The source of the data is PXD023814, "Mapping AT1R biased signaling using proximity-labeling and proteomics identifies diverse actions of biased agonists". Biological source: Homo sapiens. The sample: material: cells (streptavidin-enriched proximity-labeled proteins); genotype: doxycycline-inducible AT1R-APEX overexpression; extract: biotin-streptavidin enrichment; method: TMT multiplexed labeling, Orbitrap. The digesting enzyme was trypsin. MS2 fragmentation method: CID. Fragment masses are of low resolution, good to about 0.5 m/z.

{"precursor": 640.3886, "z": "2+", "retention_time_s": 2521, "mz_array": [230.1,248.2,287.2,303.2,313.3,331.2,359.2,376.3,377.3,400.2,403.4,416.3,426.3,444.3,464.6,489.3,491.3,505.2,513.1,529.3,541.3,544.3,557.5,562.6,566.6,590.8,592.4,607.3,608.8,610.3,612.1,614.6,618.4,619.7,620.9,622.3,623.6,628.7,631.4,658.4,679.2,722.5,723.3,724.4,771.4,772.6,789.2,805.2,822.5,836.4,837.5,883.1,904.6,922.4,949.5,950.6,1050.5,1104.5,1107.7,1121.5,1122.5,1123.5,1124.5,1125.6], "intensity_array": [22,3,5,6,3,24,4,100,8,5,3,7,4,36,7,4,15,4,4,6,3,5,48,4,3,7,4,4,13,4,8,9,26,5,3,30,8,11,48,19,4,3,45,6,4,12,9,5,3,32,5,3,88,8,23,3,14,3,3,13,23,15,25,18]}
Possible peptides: {"(+229.16)-TLLTMDK(+229.16)": "almost certain"}
Monoisotopic mass: 1278.7623 Da | Precursor mass error: +0.3 ppm | Intensity explained: 63% | Bonds covered: 6 of 6 | From protein: Afadin (AFDN, P55196) | Observed mass: 1278.763 Da | Residues whose order the peaks leave open: none
Matched peaks:
303.2 a1
331.2 b1
359.2 y1-NH3
376.3 y1
377.3 y1 13C
416.3 a2
426.3 b2-H2O
444.3 b2
491.3 y2
529.3 a3
557.5 b3
622.3 y3
631.4 precursor-H2O++
658.4 b4
723.3 y4
724.4 y4 13C
771.4 b5-H2O
836.4 y5
837.5 y5 13C
904.6 b6
949.5 y6
950.6 y6 13C